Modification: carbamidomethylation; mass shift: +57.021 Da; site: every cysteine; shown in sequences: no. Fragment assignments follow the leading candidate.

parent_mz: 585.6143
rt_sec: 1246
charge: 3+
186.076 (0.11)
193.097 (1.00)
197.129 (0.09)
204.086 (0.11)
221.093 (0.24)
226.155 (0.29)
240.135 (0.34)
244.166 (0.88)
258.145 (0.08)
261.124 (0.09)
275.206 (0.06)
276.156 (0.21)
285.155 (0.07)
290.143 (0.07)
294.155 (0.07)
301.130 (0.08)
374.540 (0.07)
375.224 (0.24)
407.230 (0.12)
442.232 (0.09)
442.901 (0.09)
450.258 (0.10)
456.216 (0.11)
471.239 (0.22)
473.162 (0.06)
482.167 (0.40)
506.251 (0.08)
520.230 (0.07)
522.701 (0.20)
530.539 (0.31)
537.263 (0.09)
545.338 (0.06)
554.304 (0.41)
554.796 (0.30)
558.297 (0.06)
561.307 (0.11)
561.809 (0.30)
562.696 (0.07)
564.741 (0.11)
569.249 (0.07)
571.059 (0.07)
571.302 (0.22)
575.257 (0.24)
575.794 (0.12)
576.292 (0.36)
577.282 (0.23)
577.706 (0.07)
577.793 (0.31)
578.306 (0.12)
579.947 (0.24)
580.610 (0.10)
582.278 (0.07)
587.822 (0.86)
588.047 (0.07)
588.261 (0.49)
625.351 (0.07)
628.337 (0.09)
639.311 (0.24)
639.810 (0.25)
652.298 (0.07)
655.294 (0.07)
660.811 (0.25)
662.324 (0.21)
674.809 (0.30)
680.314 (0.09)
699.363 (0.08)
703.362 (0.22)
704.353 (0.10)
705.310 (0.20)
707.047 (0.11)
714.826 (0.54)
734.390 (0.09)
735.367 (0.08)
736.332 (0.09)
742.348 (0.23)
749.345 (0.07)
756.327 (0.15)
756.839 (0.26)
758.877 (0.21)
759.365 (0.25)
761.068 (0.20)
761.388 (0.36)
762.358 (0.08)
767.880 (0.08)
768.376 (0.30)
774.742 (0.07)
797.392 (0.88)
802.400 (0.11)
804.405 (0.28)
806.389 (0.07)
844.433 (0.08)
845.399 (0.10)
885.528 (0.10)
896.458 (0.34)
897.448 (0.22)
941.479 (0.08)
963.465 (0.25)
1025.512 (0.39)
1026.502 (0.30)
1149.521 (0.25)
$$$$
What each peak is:
- 244.166: y2
- 407.230: y3
- 1149.521: y9
- 575.257: y9++
- 639.311: y10++
- 703.362: y11++
- 767.880: y12++
- 221.093: b2
- 674.809: b11++
- 226.155: y2-H2O
- 758.877: y12-H2O++
- 759.365: y12-NH3++
- 193.097: a2
- 579.947: prec-NH3+++
- 639.810: y10++ iso1
Likeliest peptide: GYEKKPYCNAHYPK, probability 90%
Modified residues: only the fixed ones
Elemental formula: C80H115N21O22S
Theoretical neutral mass: 1753.8246 Da
Bonds covered: 6 of 13
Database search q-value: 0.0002
Observed mass: 1753.821 Da

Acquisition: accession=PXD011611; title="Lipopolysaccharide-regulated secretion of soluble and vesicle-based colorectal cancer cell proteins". This sample is of Homo sapiens origin. Recorded for this sample: health: colorectal cancer. Proteins were digested with trypsin. How were the spectra acquired? On Q Exactive, using HCD.